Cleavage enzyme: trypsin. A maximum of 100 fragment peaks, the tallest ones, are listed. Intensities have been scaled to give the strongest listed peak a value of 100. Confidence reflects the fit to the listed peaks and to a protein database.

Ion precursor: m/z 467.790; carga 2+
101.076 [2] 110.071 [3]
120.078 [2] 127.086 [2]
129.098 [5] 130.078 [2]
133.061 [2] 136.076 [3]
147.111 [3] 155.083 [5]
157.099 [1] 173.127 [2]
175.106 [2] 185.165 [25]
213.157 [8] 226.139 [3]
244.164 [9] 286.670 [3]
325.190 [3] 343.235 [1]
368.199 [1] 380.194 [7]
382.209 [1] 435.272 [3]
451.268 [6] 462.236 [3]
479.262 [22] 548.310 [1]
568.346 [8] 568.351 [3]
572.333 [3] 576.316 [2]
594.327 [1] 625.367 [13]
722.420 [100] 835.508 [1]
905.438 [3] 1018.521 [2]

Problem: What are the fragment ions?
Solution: y1+ +K at 147.111, y2+ +P at 244.164, y3+ +V at 343.235, y5+ +PQ at 568.346, y6+ +G at 625.367, y7+ +P at 722.420, y8+ +L at 835.508, b2+ +VL at 213.157, a2+ at 185.165, internal PG-CO at 127.086, internal PG at 155.083, internal PQV at 325.190, internal PGPQ at 380.194, internal GPQV at 382.209, internal PGPQV at 479.262, internal PGPQVP at 576.316

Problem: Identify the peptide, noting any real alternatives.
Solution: {"VLPGPQVPK": 0.99}

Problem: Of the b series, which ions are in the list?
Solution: b2.

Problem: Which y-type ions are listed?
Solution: y1, y2, y3, y5, y6, y7 and y8.